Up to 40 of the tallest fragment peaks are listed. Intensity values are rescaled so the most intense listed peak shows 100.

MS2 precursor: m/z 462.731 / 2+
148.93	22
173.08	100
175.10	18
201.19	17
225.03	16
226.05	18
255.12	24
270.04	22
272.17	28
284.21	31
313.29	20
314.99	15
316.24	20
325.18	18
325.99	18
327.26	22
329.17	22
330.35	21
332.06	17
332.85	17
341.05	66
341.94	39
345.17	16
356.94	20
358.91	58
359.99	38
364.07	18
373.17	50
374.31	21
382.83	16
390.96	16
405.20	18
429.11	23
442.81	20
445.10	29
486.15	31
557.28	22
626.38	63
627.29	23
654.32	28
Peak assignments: {"175.10": "y1 +R", "272.17": "y2 +P", "373.17": "y3 +T", "486.15": "y4 +L", "557.28": "y5 +A", "201.19": "b2 +SL", "255.12": "y2-NH3", "626.38": "y6-H3PO4", "270.04": "b3-H3PO4", "341.05": "b4-H3PO4", "173.08": "a2", "627.29": "y6-H3PO4 M+1"}
Plausible peptides:
#1 SLS(+79.97)ALTPR (confidence 0.90)
#2 S(+79.97)LSALTPR (confidence 0.10)
Molecular formula: C36H66N11O15P
Theoretical neutral mass: 923.4477 Da
Intensity explained: 42%
Bonds covered: 6 of 7
Source protein: Thrombospondin type-1 domain-containing protein 1 (Thsd1, Q9JM61)
Residues: 668-675

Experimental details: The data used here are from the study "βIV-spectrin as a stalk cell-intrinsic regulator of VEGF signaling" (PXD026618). The material is from Mus musculus. The sample: material: endothelial cells; extract: phosphopeptide enrichment, Fe-NTA. The peptides were measured on Orbitrap Fusion Lumos. Expect fragment mass errors of up to 0.5 m/z.